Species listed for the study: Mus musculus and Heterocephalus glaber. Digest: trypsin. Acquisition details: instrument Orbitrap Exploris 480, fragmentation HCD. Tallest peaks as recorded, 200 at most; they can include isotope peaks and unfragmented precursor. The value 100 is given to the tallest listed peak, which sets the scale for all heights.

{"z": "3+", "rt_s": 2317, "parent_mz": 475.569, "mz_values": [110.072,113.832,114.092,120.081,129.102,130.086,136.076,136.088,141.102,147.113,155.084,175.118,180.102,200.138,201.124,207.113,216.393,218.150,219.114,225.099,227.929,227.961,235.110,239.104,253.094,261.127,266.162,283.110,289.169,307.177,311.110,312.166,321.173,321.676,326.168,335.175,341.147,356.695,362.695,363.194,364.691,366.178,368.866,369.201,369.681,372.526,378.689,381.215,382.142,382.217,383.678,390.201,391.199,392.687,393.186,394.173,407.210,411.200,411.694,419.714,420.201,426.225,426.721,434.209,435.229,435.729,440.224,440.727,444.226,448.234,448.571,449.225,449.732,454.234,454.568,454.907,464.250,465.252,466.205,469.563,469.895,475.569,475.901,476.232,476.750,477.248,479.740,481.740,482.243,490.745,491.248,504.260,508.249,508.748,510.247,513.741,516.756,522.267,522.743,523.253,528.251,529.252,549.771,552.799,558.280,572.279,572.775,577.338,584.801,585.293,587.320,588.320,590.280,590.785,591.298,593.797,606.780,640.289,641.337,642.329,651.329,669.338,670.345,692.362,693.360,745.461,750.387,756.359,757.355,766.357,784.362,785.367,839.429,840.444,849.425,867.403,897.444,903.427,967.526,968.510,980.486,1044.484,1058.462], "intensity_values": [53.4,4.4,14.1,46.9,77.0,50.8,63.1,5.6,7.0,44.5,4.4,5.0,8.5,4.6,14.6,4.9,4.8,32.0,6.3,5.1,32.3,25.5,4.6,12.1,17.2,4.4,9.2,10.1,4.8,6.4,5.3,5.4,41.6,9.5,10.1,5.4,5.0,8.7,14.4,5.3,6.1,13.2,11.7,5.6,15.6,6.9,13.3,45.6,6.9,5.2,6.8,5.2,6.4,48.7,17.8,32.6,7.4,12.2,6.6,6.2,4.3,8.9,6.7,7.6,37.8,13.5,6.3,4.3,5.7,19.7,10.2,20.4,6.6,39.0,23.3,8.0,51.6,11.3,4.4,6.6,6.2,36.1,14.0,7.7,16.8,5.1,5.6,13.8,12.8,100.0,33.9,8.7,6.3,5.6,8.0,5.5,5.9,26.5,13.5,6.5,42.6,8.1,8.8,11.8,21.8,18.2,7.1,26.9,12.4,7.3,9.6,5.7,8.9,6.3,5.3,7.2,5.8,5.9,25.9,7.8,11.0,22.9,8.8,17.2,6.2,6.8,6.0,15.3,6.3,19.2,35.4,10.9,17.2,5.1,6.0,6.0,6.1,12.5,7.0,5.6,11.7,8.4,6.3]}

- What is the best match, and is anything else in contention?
    LDHRFDLM(ox)YAK (good)

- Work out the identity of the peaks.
  immonium H (110.072); immonium F (120.081); y1-H2O (129.102); y1-NH3 (130.086); immonium Y (136.076); y1 (147.113); y2-H2O (200.138); a2 (201.124); internal YA-CO (207.113); y2 (218.150); internal DH-CO (225.099); internal YA (235.110); internal DH (253.094); internal LM(ox) (261.127); y5-CH4SO++ (289.169); y5++ (321.173); y5++ isotope (321.676); b5-H2O++ (326.168); b5++ (335.175); b3 (366.178); y6-H2O++ (369.681); y6++ (378.689); y3 (381.215); internal M(ox)YA (382.142); y3 isotope (382.217); b6-H2O++ (383.678); b6++ (392.687); b6++ isotope (393.186); b7-H2O++ (440.224); b7-H2O++ isotope (440.727); b7++ (449.225); y4-CH4SO (464.250); y4-CH4SO isotope (465.252); precursor-H2O+++ (469.563); precursor-H2O+++ isotope (469.895); precursor+++ (475.569); precursor+++ isotope (475.901); precursor+++ 2nd isotope (476.232); b4-H2O (504.260); b8-H2O++ (513.741); b8++ (522.743); y4 (528.251); y4 isotope (529.252); y5-CH4SO (577.338); y9-NH3++ (590.280); y9-NH3++ isotope (590.785); y5 (641.337); b5-H2O (651.329); b5 (669.338); b5 isotope (670.345); y6-CH4SO (692.362); y6-CH4SO isotope (693.360); y6 (756.359); b6-H2O (766.357); b6 (784.362); b6 isotope (785.367); y7-CH4SO (839.429); b7 (897.444); y7 (903.427); b8 (1044.484)

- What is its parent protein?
  Tubulin alpha chain (GW7_01817, G5C035, Heterocephalus glaber), residues 402 to 412; the same sequence is also encoded elsewhere (other genes: 1).

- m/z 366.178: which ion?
  The peak at m/z 366.178 is assigned to b3, which represents the first 3 residues (LDH), charge 1+.

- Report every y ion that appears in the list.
  y1, y2, y3, y4, y5, y6 and y7.